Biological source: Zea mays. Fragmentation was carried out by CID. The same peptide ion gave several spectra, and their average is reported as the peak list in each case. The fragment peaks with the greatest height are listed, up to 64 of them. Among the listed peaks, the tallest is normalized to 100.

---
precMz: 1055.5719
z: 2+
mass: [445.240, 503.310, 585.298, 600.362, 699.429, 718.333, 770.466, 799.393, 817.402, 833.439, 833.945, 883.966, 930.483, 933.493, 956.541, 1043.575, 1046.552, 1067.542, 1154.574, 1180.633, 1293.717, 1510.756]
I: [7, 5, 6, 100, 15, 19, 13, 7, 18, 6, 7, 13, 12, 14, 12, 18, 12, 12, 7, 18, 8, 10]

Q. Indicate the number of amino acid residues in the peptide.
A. Length: 20 residues.

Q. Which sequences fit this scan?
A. MIVTSADVLHSWAVPSLGVK
Confidence in the match: 99%

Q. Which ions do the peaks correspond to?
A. b4 = 445.240, y5 = 503.310, b6-18 = 585.298, y6 = 600.362, y7 = 699.429, b7 = 718.333, y8 = 770.466, b8-18 = 799.393, b8 = 817.402, y16^2 = 833.439, y16^2 M+1 = 833.945, y17^2 = 883.966, b9 = 930.483, y18^2 = 933.493, y9 = 956.541, y10 = 1043.575, prec-18^2 = 1046.552, b10 = 1067.542, b11 = 1154.574, y11 = 1180.633, y12 = 1293.717, b14 = 1510.756

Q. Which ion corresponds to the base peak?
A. The signal at m/z 600.362 is annotated y6: the last 6 residues (PSLGVK), charge 1+.